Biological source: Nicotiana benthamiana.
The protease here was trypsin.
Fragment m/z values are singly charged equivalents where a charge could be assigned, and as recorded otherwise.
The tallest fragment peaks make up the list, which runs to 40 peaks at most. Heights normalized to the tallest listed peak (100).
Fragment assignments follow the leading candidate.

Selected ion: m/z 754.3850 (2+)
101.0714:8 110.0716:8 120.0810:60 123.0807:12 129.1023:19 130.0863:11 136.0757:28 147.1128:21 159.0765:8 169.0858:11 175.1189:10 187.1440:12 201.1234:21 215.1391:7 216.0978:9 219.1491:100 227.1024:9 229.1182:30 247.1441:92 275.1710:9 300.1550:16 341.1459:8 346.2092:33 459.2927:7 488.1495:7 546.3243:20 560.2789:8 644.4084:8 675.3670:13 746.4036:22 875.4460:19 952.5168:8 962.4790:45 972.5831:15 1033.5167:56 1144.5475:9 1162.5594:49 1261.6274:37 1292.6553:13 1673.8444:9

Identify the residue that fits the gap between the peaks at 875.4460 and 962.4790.
The distance between the peaks is 87.0330, which fits the residue mass of serine (S), 87.0320.

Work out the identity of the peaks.
| m/z | ion |
|---|---|
| 147.1128 | y(1) +K |
| 275.1710 | y(2) +Q |
| 459.2927 | y(4) +IA |
| 546.3243 | y(5) +S |
| 675.3670 | y(6) +E |
| 746.4036 | y(7) +A |
| 875.4460 | y(8) +E |
| 962.4790 | y(9) +S |
| 1033.5167 | y(10) +A |
| 1261.6274 | y(12) +VE |
| 247.1441 | b(2) +FV |
| 346.2092 | b(3) +V |
| 1162.5594 | b(11) |
| 129.1023 | y(1)-H2O |
| 130.0863 | y(1)-NH3 |
| 1144.5475 | b(11)-H2O |
| 219.1491 | a(2) |
| 159.0765 | int. AS |
| 201.1234 | int. SI |
| 229.1182 | int. VE |
| 300.1550 | int. VEA |
| 101.0714 | imm(Q) |
| 120.0810 | imm(F) |

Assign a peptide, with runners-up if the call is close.
1. FVVEASEAESIAQK (prob. 0.99)

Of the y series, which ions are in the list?
y1, y2, y4, y5, y6, y7, y8, y9, y10 and y12.